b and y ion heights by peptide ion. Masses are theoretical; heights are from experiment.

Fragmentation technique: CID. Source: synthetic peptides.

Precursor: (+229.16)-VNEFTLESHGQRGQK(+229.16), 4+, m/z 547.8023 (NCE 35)
329.239	2	b1
347.203	19	y7+++
359.232	3	y4++
376.276	26	y1
419.228	6	y9+++
423.261	6	y5++
443.282	7	b2
451.772	73	y6++
456.923	21	y10+++
490.606	16	y11+++
504.334	2	y2
520.302	36	y7++
539.628	4	y12+++
561.356	5	y3
562.292	2	b13+++
563.818	54	y8++
572.324	36	b3
604.978	5	b14+++
620.657	7	y14+++
628.339	100	y9++
643.833	5	b9++
672.343	6	b10++
684.881	53	y10++
719.393	20	b4
735.405	39	y11++
736.373	11	b11++
808.939	2	y12++
820.440	27	b5
933.524	7	b6
1062.567	5	b7
1149.599	3	b8

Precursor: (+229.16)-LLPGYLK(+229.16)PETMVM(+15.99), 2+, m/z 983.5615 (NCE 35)
343.254	38	b1
456.338	62	b2
497.210	1	y4
553.391	3	b3
610.413	5	b4
622.413	24	b7++
626.252	8	y5
670.939	9	b8++
678.859	3	y9++
707.370	2	y10++
723.305	15	y6
735.460	31	b9++
755.896	11	y11++
773.476	44	b5
785.984	29	b10++
812.438	12	y12++
851.504	57	b11++
886.560	52	b6
901.039	100	b12++
1080.563	15	y7
1193.647	19	y8
1243.818	43	b7
1340.871	8	b8
1356.710	7	y9
1413.732	3	y10
1469.913	2	b9
1510.785	62	y11
1623.869	17	y12
1702.001	4	b11

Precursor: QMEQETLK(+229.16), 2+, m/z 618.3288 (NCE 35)
260.106	4	b2
376.276	100	y1
389.149	9	b3
424.258	4	y5++
488.779	7	y6++
489.360	53	y2
517.208	7	b4
554.299	4	y7++
590.407	62	y3
646.250	11	b5
719.450	29	y4
747.298	9	b6
847.509	13	y5
860.382	18	b7
976.551	13	y6

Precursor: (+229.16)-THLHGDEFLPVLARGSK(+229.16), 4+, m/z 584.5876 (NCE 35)
331.218	3	b1
352.896	2	y8+++
359.714	17	b4++
376.276	2	y1
388.224	6	b5++
430.779	2	y6++
439.613	2	y10+++
445.738	37	b6++
463.308	1	y2
468.277	27	b2
480.314	1	y7++
510.259	20	b7++
520.329	8	y3
520.970	2	y12+++
528.840	49	y8++
539.977	1	y13+++
553.973	3	b13+++
606.007	2	b14+++
623.358	7	y15+++
640.335	14	b9++
658.916	33	y10++
669.044	1	y16+++
688.862	2	b10++
718.420	3	b4
723.438	18	y11++
738.396	3	b11++
780.951	19	y12++
809.462	100	y13++
877.991	5	y14++
1056.673	1	y8

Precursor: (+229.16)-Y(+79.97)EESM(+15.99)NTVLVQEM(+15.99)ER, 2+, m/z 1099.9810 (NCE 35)
451.197	4	y3
473.200	5	b1
580.240	3	y4
602.242	6	b2
617.808	2	y10++
691.326	4	y11++
708.298	18	y5
731.285	12	b3
799.363	2	y13++
807.367	14	y6
818.317	3	b4
920.451	28	y7
965.352	4	b5
1019.519	100	y8
1079.395	7	b6
1120.567	4	y9
1180.443	3	b7
1234.610	8	y10
1279.511	5	b8
1381.645	2	y11
1392.596	13	b9
1468.677	5	y12
1491.664	16	b10
1597.720	3	y13
1619.723	4	b11
1726.762	1	y14
1748.765	2	b12

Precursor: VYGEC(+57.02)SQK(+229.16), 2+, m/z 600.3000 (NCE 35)
263.139	20	b2
320.160	10	b3
376.276	100	y1
440.723	4	y5++
449.203	22	b4
469.234	43	y6++
504.334	39	y2
550.766	59	y7++
609.234	4	b5
696.266	4	b6
751.397	73	y4
824.324	17	b7
880.440	10	y5
937.461	61	y6

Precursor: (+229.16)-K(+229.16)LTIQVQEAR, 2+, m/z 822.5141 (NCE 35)
246.156	27	y2
365.696	1	y6++
375.199	5	y3
472.762	2	y8++
503.257	9	y4
521.855	73	b5++
571.389	37	b6++
587.428	87	b1
602.326	14	y5
635.418	61	b7++
699.940	94	b8++
700.512	53	b2
730.384	25	y6
735.458	68	b9++
801.560	34	b3
843.468	20	y7
914.644	31	b4
944.516	37	y8
1042.703	37	b5
1057.600	91	y9
1141.771	34	b6
1269.829	25	b7
1398.872	100	b8
1469.909	48	b9

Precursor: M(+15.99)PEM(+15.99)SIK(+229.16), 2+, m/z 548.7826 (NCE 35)
245.095	7	b2
362.217	2	y4++
374.138	14	b3
376.276	100	y1
426.739	11	y5++
475.265	28	y6++
489.360	36	y2
521.173	26	b4
576.392	40	y3
608.205	5	b5
721.290	10	b6
723.427	39	y4
852.470	11	y5
949.523	3	y6

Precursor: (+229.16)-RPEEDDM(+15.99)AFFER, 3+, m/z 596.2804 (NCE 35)
175.119	5	y1
304.162	2	y2
306.687	9	b3++
371.208	10	b4++
386.271	2	b1
428.722	92	b5++
451.230	7	y3
486.235	100	b6++
559.753	9	b7++
588.237	1	y9++
669.336	29	y5
701.285	2	y11++
742.340	12	b10++
806.861	43	b11++
816.371	35	y6
931.398	16	y7
971.463	2	b6
1046.425	2	y8
1175.467	1	y9

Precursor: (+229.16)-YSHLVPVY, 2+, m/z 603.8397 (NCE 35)
182.081	1	y1
281.150	2	y2
365.708	3	b4++
378.202	60	y3
393.234	1	b1
415.242	11	b5++
463.768	10	b6++
477.271	4	y4
513.303	36	b7++
617.324	1	b3
730.409	6	b4
829.477	100	b5
1025.598	1	b7

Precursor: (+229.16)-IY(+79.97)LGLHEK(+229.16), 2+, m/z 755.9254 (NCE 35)
343.254	42	b1
376.276	94	y1
378.234	2	y4++
406.745	2	y5++
463.287	2	y6++
503.770	8	b6++
505.318	83	y2
568.291	9	b7++
584.802	21	y7++
586.284	41	b2
642.377	100	y3
699.368	50	b3
756.389	2	b4
812.483	72	y5
869.474	74	b5
925.567	45	y6
1006.532	64	b6
1135.575	71	b7
1168.596	37	y7

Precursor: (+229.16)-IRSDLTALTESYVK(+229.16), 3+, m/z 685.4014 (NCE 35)
293.697	1	b3++
343.254	5	b1
351.211	25	b4++
376.276	70	y1
407.753	2	b5++
458.277	5	b6++
475.344	81	y2
478.269	2	y6++
493.795	20	b7++
534.811	2	y7++
550.337	52	b8++
570.329	3	y8++
586.387	3	b3
600.861	47	b9++
620.853	2	y9++
638.407	41	y3
665.382	100	b10++
677.395	6	y10++
701.414	10	b4
708.898	70	b11++
725.440	56	y4
734.908	2	y11++
778.424	2	y12++
790.430	62	b12++
814.498	2	b5
839.964	57	b13++
854.482	23	y5
856.475	8	y13++
915.546	3	b6
955.530	18	y6
986.583	7	b7
1068.614	2	y7
1099.667	10	b8
1139.651	2	y8
1200.715	3	b9
1329.758	1	b10
1353.783	4	y10
1416.790	2	b11

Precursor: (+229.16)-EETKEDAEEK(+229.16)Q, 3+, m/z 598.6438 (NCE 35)
359.213	13	b1
381.713	4	y4++
417.232	4	y5++
423.724	35	b5++
481.237	87	b6++
488.255	57	b2
504.334	91	y2
516.756	35	b7++
539.267	9	y7++
581.277	65	b8++
589.303	74	b3
633.377	100	y3
645.799	39	b9++
653.838	17	y9++
717.398	35	b4
718.359	13	y10++
762.419	65	y4
824.428	26	b10++
833.457	57	y5
846.441	13	b5
948.484	26	y6
961.468	13	b6
1077.526	4	y7

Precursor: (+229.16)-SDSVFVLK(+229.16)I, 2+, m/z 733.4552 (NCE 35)
317.202	12	b1
432.229	74	b2
489.360	40	y2
519.261	27	b3
602.444	50	y3
618.330	37	b4
667.908	100	b8++
701.512	28	y4
765.398	43	b5
848.581	51	y5
864.466	49	b6
947.649	14	y6
977.551	32	b7
1034.681	73	y7
1149.708	12	y8